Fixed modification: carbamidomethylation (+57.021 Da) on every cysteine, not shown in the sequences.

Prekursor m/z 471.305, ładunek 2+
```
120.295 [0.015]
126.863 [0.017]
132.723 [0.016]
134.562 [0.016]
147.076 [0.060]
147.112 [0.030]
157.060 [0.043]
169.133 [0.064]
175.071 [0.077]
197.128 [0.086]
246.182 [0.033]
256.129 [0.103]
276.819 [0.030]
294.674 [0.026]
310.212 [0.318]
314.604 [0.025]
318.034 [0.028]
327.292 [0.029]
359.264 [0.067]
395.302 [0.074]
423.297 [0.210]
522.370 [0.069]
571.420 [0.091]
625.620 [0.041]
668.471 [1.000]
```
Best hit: SSVPVLIVK
Confidence: almost certain
Calculated monoisotopic mass: 940.5957 Da | Explained intensity: 85% | Cleavages seen: 6 of 8
Explained peaks: y_6 668.471 | int(PVL) 310.212 | int(PVLI) 423.297 | b_3-H2O 256.129 | y_5 571.420 | int(VP) 197.128 | b_2 175.071 | y_3 359.264 | int(VP-CO) 169.133 | a_2 147.076 | b_2-H2O 157.060 | y_2 246.182 | y_1 147.112

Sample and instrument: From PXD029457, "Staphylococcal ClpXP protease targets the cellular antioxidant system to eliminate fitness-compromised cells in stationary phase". The sample originates from Staphylococcus aureus. The enzyme used for digestion was trypsin. The peptides were measured on Orbitrap Fusion Lumos.